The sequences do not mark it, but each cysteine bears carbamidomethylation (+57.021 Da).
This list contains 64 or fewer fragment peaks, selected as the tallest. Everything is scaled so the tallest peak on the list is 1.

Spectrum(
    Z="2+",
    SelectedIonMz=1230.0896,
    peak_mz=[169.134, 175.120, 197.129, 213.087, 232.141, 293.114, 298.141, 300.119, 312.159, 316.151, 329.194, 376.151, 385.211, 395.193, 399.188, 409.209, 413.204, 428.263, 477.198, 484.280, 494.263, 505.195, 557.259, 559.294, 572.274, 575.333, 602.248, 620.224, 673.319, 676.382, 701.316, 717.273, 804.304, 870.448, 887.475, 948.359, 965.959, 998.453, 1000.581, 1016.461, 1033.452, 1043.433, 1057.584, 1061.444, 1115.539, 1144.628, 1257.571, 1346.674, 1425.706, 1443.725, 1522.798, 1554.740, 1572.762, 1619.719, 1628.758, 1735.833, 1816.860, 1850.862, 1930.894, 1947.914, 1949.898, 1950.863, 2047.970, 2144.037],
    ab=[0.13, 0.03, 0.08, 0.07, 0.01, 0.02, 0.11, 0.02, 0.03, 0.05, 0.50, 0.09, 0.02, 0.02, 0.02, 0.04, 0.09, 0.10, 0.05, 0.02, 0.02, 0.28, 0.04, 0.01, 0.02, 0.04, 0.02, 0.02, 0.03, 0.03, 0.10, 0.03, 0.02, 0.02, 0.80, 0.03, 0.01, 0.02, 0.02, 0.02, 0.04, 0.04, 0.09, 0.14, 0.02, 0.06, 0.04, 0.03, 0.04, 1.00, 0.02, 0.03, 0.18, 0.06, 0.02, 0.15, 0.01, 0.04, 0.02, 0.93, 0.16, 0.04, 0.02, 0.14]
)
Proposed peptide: DSIPVPDYEPDSSGIPNTFVPGR
Posterior probability: 99%
Alternatives: nothing close
Mods: none
Formula: C109H163N27O38
Calculated monoisotopic mass: 2458.1652 Da
Precursor mass error: -0.2 ppm
Matched intensity: 86%
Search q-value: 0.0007
Residues the ladder does not order: D1-I3, D11-S13, G14-I15, P16-N17
Peaks accounted for: 169.134: internal PV-CO | 175.120: y1 | 197.129: internal PV | 213.087: internal PD | 232.141: y2 | 293.114: internal YE | 298.141: b3-H2O | 300.119: internal PDS | 312.159: internal VPD | 316.151: b3 | 329.194: y3 | 376.151: internal PDY | 385.211: a4 | 395.193: b4-H2O | 409.209: internal PVPD | 413.204: b4 | 428.263: y4 | 494.263: b5-H2O | 505.195: internal PDYE | 557.259: internal PDSSGI | 572.274: internal PVPDY | 575.333: y5 | 602.248: internal PDYEP | 676.382: y6 | 701.316: internal PVPDYE | 717.273: internal PDYEPD | 870.448: y8-NH3 | 887.475: y8 | 998.453: b9-H2O | 1016.461: b9 | 1057.584: y10 | 1346.674: y13 | 1425.706: y14-H2O | 1443.725: y14 | 1572.762: y15 | 1735.833: y16 | 1850.862: y17 | 1930.894: y18-NH3 | 1947.914: y18 | 2144.037: y20

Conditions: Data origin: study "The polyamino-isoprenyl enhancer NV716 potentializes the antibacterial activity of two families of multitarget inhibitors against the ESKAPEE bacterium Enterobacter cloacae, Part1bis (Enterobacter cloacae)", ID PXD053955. The sample originates from Enterobacter cloacae. Experimental condition: strain: ATCC 23355; material: cell lysate; extract: streptavidin enrichment of click-labelled proteins. The peptides come from proteins digested with trypsin. Instrument of acquisition: Q Exactive Plus. The software merged each recognised isotope cluster into one peak at charge 1.